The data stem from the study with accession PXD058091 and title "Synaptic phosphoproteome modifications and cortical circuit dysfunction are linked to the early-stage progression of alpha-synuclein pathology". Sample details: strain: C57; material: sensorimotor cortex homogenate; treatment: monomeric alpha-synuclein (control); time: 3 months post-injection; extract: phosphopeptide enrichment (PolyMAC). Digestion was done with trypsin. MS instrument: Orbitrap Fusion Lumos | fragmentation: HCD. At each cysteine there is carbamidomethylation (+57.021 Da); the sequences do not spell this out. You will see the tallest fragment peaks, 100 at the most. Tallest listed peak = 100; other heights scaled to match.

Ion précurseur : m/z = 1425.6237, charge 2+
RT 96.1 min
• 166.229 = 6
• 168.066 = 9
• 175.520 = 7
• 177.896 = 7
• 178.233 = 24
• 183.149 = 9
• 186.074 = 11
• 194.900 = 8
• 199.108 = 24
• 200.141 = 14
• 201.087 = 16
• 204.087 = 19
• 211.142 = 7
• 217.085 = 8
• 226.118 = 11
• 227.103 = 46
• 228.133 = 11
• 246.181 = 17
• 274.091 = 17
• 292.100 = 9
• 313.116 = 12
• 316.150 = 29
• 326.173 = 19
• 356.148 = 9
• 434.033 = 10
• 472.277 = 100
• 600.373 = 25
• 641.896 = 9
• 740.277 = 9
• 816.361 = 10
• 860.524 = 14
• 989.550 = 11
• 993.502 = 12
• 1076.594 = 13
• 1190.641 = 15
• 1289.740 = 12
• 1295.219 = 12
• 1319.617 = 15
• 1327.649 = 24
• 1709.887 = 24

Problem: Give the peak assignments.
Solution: 199.108 internal PE-CO, 200.141 a2, 227.103 internal PE, 228.133 b2, 246.181 y2, 326.173 internal PEV, 472.277 y4, 600.373 y5, 816.361 b7-H3PO4, 860.524 y7, 993.502 y17-H3PO4++, 1076.594 y9, 1190.641 y10, 1319.617 y22-H3PO4++, 1709.887 y15-H3PO4

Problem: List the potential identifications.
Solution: NIDQS(ph)EFEGFS(ph)FVNSEFLKPEVK 99%

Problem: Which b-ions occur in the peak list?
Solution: b2.

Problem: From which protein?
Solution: Isoform Beta-II of Protein kinase C beta type (Prkcb, P68404-2), residues 650 to 672.

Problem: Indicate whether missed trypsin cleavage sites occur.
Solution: No missed cleavages.

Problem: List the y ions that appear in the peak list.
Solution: y2, y4, y5, y7, y9 and y10.